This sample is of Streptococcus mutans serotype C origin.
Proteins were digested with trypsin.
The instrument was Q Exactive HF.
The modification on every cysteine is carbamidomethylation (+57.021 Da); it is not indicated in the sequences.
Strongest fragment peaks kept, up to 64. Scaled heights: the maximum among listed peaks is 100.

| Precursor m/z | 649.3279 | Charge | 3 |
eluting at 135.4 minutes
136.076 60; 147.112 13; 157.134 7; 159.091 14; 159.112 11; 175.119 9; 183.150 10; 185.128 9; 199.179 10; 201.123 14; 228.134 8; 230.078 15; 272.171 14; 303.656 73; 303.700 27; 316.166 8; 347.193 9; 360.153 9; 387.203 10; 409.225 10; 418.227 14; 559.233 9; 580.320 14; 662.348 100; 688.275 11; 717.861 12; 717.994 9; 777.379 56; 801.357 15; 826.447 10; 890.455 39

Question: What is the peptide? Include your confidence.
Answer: NDSELELAALLDPFAAEK
How sure: 0.99

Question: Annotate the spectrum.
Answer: 662.348 y6, 777.379 y7, 890.455 y8, 801.357 b7, 230.078 b2, 418.227 y4, 147.112 y1, 688.275 b6, 387.203 internal PFAA, 360.153 internal DPF, 347.193 y3, 185.128 internal LA, 559.233 b5, 316.166 internal PFA, 157.134 internal LA-CO

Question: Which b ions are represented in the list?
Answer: b2, b5, b6 and b7.

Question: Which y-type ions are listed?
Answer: y1, y3, y4, y6, y7 and y8.

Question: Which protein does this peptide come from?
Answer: 4-hydroxy-tetrahydrodipicolinate reductase (dapB, Q8DUL9), residues 24 to 41.

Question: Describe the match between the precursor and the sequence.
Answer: m/z (calc) = 649.3300; error = -3.2 ppm.